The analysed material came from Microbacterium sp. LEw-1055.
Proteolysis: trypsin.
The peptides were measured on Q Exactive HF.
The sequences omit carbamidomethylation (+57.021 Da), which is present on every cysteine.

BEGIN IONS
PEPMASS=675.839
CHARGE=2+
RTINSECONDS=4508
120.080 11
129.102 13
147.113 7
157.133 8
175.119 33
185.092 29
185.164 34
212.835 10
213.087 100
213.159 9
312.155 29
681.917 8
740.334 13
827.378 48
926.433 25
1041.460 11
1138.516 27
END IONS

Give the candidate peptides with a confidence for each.
  IVPDVSGMTFER, very strong, 99%

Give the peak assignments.
120.080  immonium F
175.119  y1
185.092  internal PD-CO
185.164  a2
213.087  internal PD
213.159  b2
312.155  internal VPD
740.334  y6
827.378  y7
926.433  y8
1041.460  y9
1138.516  y10

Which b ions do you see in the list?
b2.

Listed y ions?
y1, y6, y7, y8, y9 and y10.

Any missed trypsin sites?
Missed sites: 0.

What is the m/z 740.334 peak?
The peak at m/z 740.334 is assigned to y6, which represents the last 6 residues (GMTFER), charge 1+.